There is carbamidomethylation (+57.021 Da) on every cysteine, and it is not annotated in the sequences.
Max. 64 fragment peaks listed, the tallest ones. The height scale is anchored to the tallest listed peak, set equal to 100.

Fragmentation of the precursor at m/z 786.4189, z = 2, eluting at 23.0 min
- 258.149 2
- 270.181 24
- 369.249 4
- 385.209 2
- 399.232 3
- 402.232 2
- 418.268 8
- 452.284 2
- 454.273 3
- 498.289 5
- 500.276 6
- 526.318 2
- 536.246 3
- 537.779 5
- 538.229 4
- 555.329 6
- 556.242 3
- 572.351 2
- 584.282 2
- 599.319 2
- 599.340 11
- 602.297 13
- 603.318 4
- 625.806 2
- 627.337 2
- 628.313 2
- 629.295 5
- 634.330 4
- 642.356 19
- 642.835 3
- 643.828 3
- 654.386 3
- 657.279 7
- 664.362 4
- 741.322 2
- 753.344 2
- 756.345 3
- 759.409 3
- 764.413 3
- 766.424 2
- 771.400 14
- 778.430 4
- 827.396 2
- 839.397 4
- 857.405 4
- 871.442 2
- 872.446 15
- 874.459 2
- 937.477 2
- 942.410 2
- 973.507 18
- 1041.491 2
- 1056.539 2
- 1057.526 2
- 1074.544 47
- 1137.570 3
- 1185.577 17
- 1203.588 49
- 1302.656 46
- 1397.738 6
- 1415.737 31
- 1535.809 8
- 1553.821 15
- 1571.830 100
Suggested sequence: GVIVETTTESHTVAK (99%)
Modified residues: none
Formula: C67H114N18O25
Theoretical neutral mass: 1570.8203 Da
Cleavages seen: 11 of 14
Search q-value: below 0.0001
Stretches of unproven order: G1-V2, V13-K15
Labelled peaks: y4 418.268, y5 555.329, y6 642.356, y7 771.400, y8 872.446, y9 973.507, y10 1074.544, y10^2 537.779, y11 1203.588, y11^2 602.297, y12 1302.656, y13 1415.737, b3 270.181, b4 369.249, b5 498.289, b6 599.340, b12^2 628.313, y10-H2O 1056.539, y10-NH3 1057.526, y11-H2O 1185.577, y12-H2O^2 642.835, y13-H2O 1397.738, precursor 1571.830

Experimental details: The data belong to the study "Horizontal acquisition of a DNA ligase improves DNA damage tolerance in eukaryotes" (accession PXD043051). The sample was sourced from Adineta vaga. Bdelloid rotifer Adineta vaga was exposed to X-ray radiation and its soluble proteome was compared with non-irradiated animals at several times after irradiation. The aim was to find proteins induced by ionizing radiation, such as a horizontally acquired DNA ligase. Recorded for this sample: material: whole animal soluble protein extract. Digestion enzyme: trypsin. Instrument of acquisition: timsTOF Pro.